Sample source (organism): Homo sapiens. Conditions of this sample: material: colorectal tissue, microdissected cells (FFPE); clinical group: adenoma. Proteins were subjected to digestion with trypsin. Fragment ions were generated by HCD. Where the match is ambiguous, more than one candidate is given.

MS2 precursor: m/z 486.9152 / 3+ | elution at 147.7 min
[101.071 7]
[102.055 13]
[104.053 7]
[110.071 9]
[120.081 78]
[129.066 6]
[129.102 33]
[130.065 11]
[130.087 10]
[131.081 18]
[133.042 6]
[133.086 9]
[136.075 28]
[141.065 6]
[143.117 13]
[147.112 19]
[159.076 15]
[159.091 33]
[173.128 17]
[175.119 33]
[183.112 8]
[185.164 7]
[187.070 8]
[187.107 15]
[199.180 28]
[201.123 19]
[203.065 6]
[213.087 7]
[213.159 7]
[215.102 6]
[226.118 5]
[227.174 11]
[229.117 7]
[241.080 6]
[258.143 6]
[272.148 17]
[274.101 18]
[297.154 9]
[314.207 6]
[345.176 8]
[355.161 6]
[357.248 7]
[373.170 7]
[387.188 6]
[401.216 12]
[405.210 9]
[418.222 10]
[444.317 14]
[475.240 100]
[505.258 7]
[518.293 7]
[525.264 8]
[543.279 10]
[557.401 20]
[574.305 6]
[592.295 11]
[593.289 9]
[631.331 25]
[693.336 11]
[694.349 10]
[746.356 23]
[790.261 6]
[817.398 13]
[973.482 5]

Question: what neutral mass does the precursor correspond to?
The neutral mass is 1457.724 Da, from (m/z − 1.00728) × 3.

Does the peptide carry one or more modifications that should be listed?
No reportable modification.

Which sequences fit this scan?
SADVLGVADGVGGWR (prob. 0.99)

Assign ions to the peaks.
{"475.240": "y4", "159.091": "imm(W)", "175.119": "y1", "631.331": "y6", "746.356": "y7", "274.101": "b3", "131.081": "a2", "159.076": "b2", "817.398": "y8", "418.222": "y3", "543.279": "b6", "525.264": "b6-H2O", "345.176": "a4", "373.170": "b4", "574.305": "y5", "355.161": "b4-H2O", "141.065": "b2-H2O", "973.482": "y10"}

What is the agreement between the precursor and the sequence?
The theoretical value, m/z 486.9160, yields a relative error of -1.7 ppm.

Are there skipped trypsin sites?
None were missed.